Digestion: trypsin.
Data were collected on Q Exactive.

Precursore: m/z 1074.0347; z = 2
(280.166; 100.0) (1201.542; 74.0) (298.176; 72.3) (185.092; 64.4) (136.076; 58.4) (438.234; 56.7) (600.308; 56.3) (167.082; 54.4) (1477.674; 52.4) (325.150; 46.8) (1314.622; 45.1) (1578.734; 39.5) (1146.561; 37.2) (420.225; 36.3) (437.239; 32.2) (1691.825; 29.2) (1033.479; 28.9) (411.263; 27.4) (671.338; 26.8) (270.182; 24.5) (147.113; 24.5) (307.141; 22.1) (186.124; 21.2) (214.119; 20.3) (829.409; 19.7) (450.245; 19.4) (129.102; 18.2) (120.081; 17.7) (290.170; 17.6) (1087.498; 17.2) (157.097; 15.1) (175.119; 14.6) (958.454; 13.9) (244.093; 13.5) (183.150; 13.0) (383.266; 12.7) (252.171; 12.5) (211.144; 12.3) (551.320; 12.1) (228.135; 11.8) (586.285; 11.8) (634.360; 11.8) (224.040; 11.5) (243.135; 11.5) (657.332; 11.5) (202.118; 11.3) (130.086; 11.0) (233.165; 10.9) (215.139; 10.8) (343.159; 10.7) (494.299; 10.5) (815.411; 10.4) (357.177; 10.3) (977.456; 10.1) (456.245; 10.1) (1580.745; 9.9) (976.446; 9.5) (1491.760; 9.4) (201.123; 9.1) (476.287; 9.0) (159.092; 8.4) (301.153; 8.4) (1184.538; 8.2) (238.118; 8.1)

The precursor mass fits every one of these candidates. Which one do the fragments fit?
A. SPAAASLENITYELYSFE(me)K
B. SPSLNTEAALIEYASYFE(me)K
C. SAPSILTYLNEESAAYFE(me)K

C = SAPSILTYLNEESAAYFE(me)K.

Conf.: 0.90
Peak assignments: 120.081 is immonium F, 129.102 is y1-H2O, 130.086 is y1-NH3, 136.076 is immonium Y, 147.113 is y1, 157.097 is int. PS-CO, 167.082 is int. PS-H2O, 185.092 is int. PS, 201.123 is int. SI, 215.139 is int. LT, 228.135 is a3, 238.118 is b3-H2O, 244.093 is int. NE, 280.166 is int. PSI-H2O, 290.170 is y2, 298.176 is int. PSI, 325.150 is b4-H2O, 343.159 is b4, 357.177 is int. LNE, 411.263 is int. PSIL, 437.239 is y3, 438.234 is b5-H2O, 456.245 is b5, 551.320 is b6-H2O, 600.308 is y4, 671.338 is y5, 829.409 is y7, 958.454 is y8, 1087.498 is y9, 1201.542 is y10, 1314.622 is y11, 1477.674 is y12, 1578.734 is y13, 1691.825 is y14